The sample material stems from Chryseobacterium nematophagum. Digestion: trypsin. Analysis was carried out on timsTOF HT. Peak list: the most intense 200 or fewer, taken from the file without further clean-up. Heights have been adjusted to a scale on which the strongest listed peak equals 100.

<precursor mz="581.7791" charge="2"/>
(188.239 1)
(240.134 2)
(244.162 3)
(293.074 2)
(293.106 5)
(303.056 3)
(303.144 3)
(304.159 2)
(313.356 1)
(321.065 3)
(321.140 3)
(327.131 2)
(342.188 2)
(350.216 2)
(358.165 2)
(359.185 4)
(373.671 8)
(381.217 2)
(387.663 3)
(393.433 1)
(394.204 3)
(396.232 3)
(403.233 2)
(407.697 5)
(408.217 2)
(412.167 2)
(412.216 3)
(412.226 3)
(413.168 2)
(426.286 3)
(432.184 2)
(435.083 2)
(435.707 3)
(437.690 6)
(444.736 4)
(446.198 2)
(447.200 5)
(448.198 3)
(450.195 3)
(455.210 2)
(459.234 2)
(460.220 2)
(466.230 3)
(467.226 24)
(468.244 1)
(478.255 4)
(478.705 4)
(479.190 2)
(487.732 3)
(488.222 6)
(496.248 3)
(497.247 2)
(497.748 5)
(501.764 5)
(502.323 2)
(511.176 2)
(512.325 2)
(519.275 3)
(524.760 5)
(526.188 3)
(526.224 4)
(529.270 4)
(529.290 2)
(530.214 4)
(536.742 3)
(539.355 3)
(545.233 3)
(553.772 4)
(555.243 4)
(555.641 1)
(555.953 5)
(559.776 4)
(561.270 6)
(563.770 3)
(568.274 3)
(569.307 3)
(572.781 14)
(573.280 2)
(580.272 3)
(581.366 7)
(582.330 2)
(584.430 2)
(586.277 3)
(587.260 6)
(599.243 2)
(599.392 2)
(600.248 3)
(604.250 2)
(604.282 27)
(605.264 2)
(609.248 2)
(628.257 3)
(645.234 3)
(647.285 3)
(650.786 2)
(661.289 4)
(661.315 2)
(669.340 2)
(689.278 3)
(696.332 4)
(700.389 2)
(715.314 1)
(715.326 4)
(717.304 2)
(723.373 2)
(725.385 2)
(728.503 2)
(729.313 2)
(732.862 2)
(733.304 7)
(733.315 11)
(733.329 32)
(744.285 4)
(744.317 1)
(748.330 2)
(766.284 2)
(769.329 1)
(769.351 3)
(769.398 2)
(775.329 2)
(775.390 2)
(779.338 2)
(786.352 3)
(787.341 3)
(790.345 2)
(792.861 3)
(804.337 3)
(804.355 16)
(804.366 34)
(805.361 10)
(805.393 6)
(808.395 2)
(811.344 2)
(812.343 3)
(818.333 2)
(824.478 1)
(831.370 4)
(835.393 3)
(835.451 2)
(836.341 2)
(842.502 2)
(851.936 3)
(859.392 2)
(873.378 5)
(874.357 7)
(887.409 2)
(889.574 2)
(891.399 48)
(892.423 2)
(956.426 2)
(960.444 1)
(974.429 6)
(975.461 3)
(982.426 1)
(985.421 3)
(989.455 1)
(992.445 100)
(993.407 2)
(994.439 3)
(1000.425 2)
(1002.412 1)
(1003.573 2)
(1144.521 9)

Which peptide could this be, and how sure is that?
GITSAEHYER
Probability: 99%
Other candidates: none close

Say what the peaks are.
y_2+ = 304.16, y_3+ = 467.23, y_4+ = 604.28, y_5+ = 733.33, y_6+ = 804.37, y_7+ = 891.40, y_7++ = 446.20, y_8+ = 992.45, b_7+ = 696.33, b_8+ = 859.39, y_3-NH3+ = 450.20, y_4-H2O+ = 586.28, y_4-NH3+ = 587.26, y_5-H2O+ = 715.31, y_5-H2O++ = 358.17, y_6-H2O+ = 786.35, y_6-NH3+ = 787.34, y_7-H2O+ = 873.38, y_7-NH3++ = 437.69, y_8-H2O+ = 974.43, b_5-H2O+ = 412.22

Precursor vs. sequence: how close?
Computed m/z 581.7780, giving +1.9 ppm error.